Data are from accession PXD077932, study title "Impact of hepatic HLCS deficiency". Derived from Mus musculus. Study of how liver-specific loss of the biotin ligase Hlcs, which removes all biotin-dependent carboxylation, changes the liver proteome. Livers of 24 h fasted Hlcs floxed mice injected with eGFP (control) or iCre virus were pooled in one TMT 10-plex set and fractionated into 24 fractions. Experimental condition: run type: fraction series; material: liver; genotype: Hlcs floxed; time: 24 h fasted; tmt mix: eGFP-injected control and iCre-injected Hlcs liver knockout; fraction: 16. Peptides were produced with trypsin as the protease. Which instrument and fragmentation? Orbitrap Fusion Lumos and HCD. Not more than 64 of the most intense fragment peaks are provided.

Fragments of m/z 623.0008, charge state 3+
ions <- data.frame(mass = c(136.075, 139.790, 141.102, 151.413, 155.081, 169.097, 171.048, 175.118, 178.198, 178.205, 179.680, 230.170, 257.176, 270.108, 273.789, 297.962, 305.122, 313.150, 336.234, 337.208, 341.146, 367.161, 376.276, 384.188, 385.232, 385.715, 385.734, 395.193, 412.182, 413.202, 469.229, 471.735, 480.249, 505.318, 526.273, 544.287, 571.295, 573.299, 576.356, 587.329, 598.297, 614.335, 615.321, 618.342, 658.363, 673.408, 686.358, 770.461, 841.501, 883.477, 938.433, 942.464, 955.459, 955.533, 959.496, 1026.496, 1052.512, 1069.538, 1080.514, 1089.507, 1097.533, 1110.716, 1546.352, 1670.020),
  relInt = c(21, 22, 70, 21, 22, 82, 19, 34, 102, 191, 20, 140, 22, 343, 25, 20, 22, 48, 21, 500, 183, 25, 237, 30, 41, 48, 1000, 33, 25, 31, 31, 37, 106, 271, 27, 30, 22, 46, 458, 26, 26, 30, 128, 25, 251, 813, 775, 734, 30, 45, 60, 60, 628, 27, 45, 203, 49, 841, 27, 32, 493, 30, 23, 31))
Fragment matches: internal AP-CO = 141.102; internal PG = 155.081; internal AP = 169.097; tag ion = 230.170; internal PGD = 270.108; y4²⁺ = 337.208; internal APGD = 341.146; y1 = 376.276; y5²⁺ = 385.734; internal PPAE = 395.193; internal PGDAA = 412.182; b10-H2O²⁺ = 469.229; y2 = 505.318; b5-H2O = 526.273; b5 = 544.287; y3 = 576.356; a6 = 587.329; b6-NH3 = 598.297; b6 = 615.321; a7 = 658.363; y4 = 673.408; b7 = 686.358; y5 = 770.461; y6 = 841.501; b10-NH3 = 938.433; b10 = 955.459; b11 = 1026.496; a12 = 1069.538; b12-NH3 = 1080.514; b12 = 1097.533
Plausible peptides:
1) RQSATAAPGDAAPPAEK(+229.16): confident, 99%
Precursor error: +0.4 ppm
Share of listed intensity explained: 86%
Bond coverage: 10 of 16
Residues whose order the peaks leave open: R1-T5, P8-D10